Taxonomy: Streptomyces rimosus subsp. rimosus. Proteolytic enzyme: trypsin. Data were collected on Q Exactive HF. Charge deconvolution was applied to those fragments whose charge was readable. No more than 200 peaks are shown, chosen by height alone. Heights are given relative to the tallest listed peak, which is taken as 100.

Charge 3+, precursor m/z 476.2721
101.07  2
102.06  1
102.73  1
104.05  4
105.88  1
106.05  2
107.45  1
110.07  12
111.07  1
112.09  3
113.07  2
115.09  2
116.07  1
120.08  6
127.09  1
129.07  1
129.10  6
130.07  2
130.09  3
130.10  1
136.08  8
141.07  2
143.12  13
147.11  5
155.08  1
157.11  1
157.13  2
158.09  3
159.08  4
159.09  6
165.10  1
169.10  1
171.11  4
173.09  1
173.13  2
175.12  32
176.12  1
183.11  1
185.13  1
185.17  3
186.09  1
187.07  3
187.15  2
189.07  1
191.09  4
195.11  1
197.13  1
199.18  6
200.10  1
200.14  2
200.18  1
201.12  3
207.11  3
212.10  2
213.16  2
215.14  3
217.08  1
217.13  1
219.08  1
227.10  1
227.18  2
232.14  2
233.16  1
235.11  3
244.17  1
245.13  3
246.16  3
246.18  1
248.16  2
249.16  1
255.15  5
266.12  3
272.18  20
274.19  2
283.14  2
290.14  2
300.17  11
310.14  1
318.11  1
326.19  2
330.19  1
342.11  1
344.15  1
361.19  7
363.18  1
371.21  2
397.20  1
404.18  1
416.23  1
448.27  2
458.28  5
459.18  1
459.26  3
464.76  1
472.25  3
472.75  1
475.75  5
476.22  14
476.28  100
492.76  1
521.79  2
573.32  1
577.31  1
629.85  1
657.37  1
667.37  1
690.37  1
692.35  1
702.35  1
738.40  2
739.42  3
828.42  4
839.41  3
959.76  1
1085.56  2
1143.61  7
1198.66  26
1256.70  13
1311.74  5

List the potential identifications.
AVLTVPDRETAVR
Certainty: almost certain, 98%

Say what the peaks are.
102.06 (imm. E), 112.09 (imm. R-NH3), 143.12 (a2), 157.11 (y1-H2O), 158.09 (y1-NH3), 171.11 (b2), 175.12 (y1), 176.12 (y1 13C), 274.19 (y2), 472.25 (y8++), 521.79 (y9++), 577.31 (b11++), 1143.61 (y10), 1256.70 (y11)

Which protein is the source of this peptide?
Phthiocerol/phenolphthiocerol synthesis polyketide synthase type I PpsE (ppsE3, A0ABY3ZBR3), residues 524 to 536.